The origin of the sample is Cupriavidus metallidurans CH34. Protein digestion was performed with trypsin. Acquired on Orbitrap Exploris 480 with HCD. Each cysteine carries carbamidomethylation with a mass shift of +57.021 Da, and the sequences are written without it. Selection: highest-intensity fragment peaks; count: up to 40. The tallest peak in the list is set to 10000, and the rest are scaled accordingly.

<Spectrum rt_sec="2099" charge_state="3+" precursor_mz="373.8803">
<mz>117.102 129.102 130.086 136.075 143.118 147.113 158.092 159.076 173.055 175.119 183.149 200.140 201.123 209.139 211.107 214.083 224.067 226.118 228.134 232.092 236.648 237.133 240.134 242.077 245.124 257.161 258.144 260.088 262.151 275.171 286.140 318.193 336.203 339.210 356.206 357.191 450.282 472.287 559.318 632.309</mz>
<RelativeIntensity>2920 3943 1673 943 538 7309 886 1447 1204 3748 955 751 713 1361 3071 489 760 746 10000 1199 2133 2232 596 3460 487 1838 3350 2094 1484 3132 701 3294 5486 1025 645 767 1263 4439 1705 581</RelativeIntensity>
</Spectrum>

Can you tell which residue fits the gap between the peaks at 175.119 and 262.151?
The difference is 87.032, which corresponds to serine (S), residue mass 87.032.

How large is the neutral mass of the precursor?
1118.619 Da, obtained as 3 × (m/z − 1.00728).

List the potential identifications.
HVVPQSPLSR (99%)

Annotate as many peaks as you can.
ion	m/z
y1	175.119
y2	262.151
y4	472.287
y4^2	236.648
y5	559.318
b2	237.133
b3	336.203
y1-NH3	158.092
y2-NH3	245.124
y4-NH3^2	228.134
b3-H2O	318.193
a2	209.139
int. LS	201.123
int. PQ	226.118